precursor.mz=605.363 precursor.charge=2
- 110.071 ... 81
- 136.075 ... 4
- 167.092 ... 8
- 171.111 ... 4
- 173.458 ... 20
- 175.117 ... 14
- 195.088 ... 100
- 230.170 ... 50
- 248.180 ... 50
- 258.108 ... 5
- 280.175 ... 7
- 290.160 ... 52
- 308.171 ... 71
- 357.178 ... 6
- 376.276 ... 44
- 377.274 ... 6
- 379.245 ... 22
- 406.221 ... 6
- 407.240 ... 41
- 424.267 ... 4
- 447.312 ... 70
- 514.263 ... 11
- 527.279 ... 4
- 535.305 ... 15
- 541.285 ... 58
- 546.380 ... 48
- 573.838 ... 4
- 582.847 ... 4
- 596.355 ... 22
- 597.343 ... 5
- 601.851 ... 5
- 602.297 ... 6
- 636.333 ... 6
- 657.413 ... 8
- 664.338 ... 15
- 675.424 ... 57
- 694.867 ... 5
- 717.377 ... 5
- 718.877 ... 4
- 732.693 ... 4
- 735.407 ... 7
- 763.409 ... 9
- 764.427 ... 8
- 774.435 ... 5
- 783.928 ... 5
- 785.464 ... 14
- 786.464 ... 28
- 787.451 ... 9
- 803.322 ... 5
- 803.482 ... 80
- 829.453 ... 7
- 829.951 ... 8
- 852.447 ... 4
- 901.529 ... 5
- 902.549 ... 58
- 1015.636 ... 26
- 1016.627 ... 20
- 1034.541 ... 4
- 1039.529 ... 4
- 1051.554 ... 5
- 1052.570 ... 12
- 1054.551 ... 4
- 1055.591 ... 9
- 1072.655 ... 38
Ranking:
1) HGLVQEVAK(tmt) (confident, 99%)
Formula: C51[13C]4H93N14[15N]O15; Intensity explained: 70%; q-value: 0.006; Stretches of unproven order: none
Marked peaks:
- 110.071 ... 81 <imm. H>
- 136.075 ... 4 <unassigned>
- 167.092 ... 8 <a2>
- 171.111 ... 4 <int. GL>
- 173.458 ... 20 <unassigned>
- 175.117 ... 14 <unassigned>
- 195.088 ... 100 <b2>
- 230.170 ... 50 <intact tag>
- 248.180 ... 50 <unassigned>
- 258.108 ... 5 <int. QE>
- 280.175 ... 7 <a3>
- 290.160 ... 52 <b3-H2O>
- 308.171 ... 71 <b3>
- 357.178 ... 6 <int. VQE>
- 376.276 ... 44 <y1>
- 377.274 ... 6 <unassigned>
- 379.245 ... 22 <a4>
- 406.221 ... 6 <unassigned>
- 407.240 ... 41 <b4>
- 424.267 ... 4 <unassigned>
- 447.312 ... 70 <y2>
- 514.263 ... 11 <unassigned>
- 527.279 ... 4 <unassigned>
- 535.305 ... 15 <unassigned>
- 541.285 ... 58 <unassigned>
- 546.380 ... 48 <y3>
- 573.838 ... 4 <unassigned>
- 582.847 ... 4 <unassigned>
- 596.355 ... 22 <p-H2O++>
- 597.343 ... 5 <unassigned>
- 601.851 ... 5 <unassigned>
- 602.297 ... 6 <unassigned>
- 636.333 ... 6 <unassigned>
- 657.413 ... 8 <y4-H2O>
- 664.338 ... 15 <b6>
- 675.424 ... 57 <y4>
- 694.867 ... 5 <unassigned>
- 717.377 ... 5 <unassigned>
- 718.877 ... 4 <unassigned>
- 732.693 ... 4 <unassigned>
- 735.407 ... 7 <unassigned>
- 763.409 ... 9 <b7>
- 764.427 ... 8 <unassigned>
- 774.435 ... 5 <unassigned>
- 783.928 ... 5 <unassigned>
- 785.464 ... 14 <y5-H2O>
- 786.464 ... 28 <unassigned>
- 787.451 ... 9 <unassigned>
- 803.322 ... 5 <unassigned>
- 803.482 ... 80 <y5>
- 829.453 ... 7 <unassigned>
- 829.951 ... 8 <unassigned>
- 852.447 ... 4 <unassigned>
- 901.529 ... 5 <unassigned>
- 902.549 ... 58 <y6>
- 1015.636 ... 26 <y7>
- 1016.627 ... 20 <unassigned>
- 1034.541 ... 4 <unassigned>
- 1039.529 ... 4 <unassigned>
- 1051.554 ... 5 <unassigned>
- 1052.570 ... 12 <unassigned>
- 1054.551 ... 4 <unassigned>
- 1055.591 ... 9 <unassigned>
- 1072.655 ... 38 <y8>

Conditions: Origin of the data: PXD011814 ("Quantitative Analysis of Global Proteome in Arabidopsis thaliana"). Taxonomy: Arabidopsis thaliana. Liquid nitrogen grinding, urea lysis, TCA precipitation, trypsin digestion, TMT 6-plex labelling, high pH RP-HPLC into 18 fractions, nanoLC-MS/MS on Q Exactive with EASY-nLC 1000. Experimental condition: material: seedling. Cleavage enzyme: trypsin. The fragmentation method was HCD, and the measurements were made on Q Exactive.